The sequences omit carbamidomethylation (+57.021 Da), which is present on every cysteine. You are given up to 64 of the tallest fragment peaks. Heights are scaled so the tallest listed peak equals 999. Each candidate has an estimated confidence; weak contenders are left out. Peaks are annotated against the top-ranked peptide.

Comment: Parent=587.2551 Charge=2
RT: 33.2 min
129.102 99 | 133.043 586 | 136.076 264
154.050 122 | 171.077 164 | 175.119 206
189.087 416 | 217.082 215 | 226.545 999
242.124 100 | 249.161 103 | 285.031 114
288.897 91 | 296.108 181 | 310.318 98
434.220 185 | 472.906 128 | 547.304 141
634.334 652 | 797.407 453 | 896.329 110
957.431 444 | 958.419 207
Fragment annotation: 175.119 (y1), 434.220 (y3), 547.304 (y4), 634.334 (y5), 797.407 (y6), 957.431 (y7), 217.082 (b2), 189.087 (a2), 133.043 (imm. C(cam)), 136.076 (imm. Y)
Top candidate: SECYSLVCR, 0.99
Monoisotopic mass: 1172.4954 Da; Mass error: +0.2 ppm; Bond coverage: 6 of 8; Protein match: Protein kinase domain-containing protein (FOMPIDRAFT_1116483, S8FPT0); Protein positions: 656-664

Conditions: Sample species: Fomitopsis pinicola. Peptides were generated by digestion with trypsin. MS used: Orbitrap Exploris 480.